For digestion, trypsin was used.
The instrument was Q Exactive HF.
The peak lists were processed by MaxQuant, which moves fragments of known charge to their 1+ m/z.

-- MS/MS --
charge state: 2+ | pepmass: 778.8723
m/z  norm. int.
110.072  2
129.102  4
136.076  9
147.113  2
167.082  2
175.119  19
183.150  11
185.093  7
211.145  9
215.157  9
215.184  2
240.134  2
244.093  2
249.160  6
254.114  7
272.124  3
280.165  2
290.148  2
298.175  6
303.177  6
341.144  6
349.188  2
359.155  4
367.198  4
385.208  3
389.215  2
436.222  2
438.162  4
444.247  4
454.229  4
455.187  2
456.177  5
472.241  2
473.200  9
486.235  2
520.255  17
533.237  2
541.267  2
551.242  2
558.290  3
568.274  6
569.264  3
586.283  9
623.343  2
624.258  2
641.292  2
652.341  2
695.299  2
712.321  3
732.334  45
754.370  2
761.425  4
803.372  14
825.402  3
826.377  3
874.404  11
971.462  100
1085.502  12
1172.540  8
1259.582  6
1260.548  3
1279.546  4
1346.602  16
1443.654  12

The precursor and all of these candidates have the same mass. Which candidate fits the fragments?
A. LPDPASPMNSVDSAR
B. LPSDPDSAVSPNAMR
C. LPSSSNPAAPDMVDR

C (LPSSSNPAAPDMVDR). Matches among the b and y ions: 4 for A, 7 for B and 19 for C.

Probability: 0.99
Assignments:
mz,ion
175.119,y1
290.148,y2
389.215,y3
520.255,y4
732.334,y6
803.372,y7
874.404,y8
971.462,y9
486.235,y9^2
1085.502,y10
1172.540,y11
1346.602,y13
1443.654,y14
211.145,b2
298.175,b3
385.208,b4
472.241,b5
586.283,b6
754.370,b8
280.165,b3-18
367.198,b4-18
454.229,b5-18
568.274,b6-18
183.150,a2
444.247,a5
558.290,a6
167.082,internal PS-18
185.093,internal PS
240.134,internal PAA
254.114,internal PSS-18
272.124,internal PSS
359.155,internal PSSS
473.200,internal PSSSN